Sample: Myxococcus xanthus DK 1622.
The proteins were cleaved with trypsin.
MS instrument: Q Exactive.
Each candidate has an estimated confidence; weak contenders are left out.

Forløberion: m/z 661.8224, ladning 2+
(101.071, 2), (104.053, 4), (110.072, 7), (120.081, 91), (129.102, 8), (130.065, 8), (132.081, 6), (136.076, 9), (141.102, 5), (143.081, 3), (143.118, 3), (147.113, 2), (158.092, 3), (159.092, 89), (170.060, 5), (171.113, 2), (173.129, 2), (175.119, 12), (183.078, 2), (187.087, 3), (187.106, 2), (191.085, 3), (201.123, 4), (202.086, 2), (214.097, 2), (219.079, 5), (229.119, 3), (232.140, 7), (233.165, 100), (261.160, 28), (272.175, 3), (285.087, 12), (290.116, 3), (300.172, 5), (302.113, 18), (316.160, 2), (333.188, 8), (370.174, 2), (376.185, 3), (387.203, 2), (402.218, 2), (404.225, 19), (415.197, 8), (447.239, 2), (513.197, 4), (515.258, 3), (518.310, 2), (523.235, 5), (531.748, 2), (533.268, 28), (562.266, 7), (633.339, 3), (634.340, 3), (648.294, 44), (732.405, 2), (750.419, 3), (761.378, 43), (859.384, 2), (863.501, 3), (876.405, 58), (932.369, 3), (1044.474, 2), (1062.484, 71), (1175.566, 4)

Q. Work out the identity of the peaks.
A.
175.119 y1 +R
232.140 y2 +G
333.188 y3 +T
404.225 y4 +A
533.268 y5 +E
648.294 y6 +D
761.378 y7 +I
876.405 y8 +D
1062.484 y9 +W
531.748 y9++
1175.566 y10 +L
261.160 b2 +FL
447.239 b3 +W
562.266 b4 +D
158.092 y1-NH3
316.160 y3-NH3
387.203 y4-NH3
515.258 y5-H2O
859.384 y8-NH3
1044.474 y9-H2O
523.235 y9-NH3++
233.165 a2
201.123 int DI-CO
229.119 int DI
272.175 int LW-CO
300.172 int LW
302.113 int WD
415.197 int LWD
120.081 imm F
159.092 imm W

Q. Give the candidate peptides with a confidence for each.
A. FLWDIDEATGR (0.99)

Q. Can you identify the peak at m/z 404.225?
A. m/z 404.225 is y4: the last 4 residues (ATGR), charge 1+.